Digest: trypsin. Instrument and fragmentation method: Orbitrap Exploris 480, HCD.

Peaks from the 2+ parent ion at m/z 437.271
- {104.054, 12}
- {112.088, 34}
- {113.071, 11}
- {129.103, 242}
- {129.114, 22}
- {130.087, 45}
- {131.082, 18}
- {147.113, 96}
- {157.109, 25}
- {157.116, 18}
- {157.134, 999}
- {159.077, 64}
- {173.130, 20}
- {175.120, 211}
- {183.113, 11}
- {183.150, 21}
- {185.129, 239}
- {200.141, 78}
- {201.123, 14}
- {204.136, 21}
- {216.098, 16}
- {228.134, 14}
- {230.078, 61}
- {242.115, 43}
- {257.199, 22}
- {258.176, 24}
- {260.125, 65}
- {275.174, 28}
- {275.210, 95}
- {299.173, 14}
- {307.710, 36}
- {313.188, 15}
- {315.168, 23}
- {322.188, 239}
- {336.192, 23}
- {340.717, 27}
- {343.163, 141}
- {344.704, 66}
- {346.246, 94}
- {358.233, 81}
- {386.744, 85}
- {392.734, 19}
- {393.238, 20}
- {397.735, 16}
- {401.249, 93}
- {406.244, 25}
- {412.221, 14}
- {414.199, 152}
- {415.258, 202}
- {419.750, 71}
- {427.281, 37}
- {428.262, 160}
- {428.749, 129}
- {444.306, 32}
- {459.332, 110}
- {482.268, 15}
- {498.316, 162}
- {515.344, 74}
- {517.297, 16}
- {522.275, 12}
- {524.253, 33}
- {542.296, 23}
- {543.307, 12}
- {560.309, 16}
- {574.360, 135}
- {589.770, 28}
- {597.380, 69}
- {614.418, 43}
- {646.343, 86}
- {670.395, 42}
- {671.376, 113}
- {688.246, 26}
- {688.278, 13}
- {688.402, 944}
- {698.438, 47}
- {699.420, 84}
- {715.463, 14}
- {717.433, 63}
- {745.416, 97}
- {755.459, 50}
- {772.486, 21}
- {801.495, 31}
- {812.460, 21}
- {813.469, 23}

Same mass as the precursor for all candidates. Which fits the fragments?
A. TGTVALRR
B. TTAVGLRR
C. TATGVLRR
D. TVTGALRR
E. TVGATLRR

Choice A (TGTVALRR). Tally of matched b and y ions: 13 for A, 6 for B, 6 for C, 9 for D and 7 for E.

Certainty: high
Labelled peaks: y1 = 175.120; y4-NH3 = 498.316; precursor-H2O++ = 428.262; precursor-NH3++ = 428.749; y7++ = 386.744; b7 = 699.420; y6++ = 358.233; y4 = 515.344; y5-NH3 = 597.380; b3 = 260.125; b2 = 159.077; y7-NH3 = 755.459; y6-NH3 = 698.438; y5 = 614.418; b3-H2O = 242.115; y3-NH3 = 427.281; y5++ = 307.710; imm. R-NH3 = 112.088; y3 = 444.306; y1-H2O = 157.109; y4++ = 258.176; imm. R = 129.114; y7 = 772.486; a2 = 131.082; b5-H2O = 412.221; y6 = 715.463